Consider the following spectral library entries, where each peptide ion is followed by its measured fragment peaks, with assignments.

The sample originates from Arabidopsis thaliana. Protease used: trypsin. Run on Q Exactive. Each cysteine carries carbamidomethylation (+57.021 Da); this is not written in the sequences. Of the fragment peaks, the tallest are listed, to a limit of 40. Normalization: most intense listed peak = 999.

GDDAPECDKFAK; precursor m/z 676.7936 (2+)
95.799	35	?
123.989	63	?
127.051	45	?
129.103	171	y(1)-H2O+
130.087	48	y(1)-NH3+
145.061	46	a(2)+
147.113	111	y(1)+
173.055	156	b(2)+
210.025	999	?
218.150	74	y(2)+
227.103	66	internal PE
288.083	560	b(3)+
296.925	48	?
301.969	43	?
313.116	44	?
314.100	42	?
331.126	92	a(4)+
350.505	37	?
359.123	55	b(4)+
383.007	43	?
387.134	47	internal PEC
479.730	36	?
493.316	34	y(4)+
497.736	535	y(8)++
502.160	70	internal PECD
513.934	599	?
533.256	77	y(9)++
545.907	160	?
590.768	71	y(10)++
608.343	44	y(5)+
648.280	35	y(11)++
704.804	37	?
722.954	76	?
759.307	35	?
768.380	35	y(6)+
777.310	40	?
848.358	71	?
861.281	36	?
897.409	87	y(7)+
994.465	459	y(8)+
ID confidence: 99%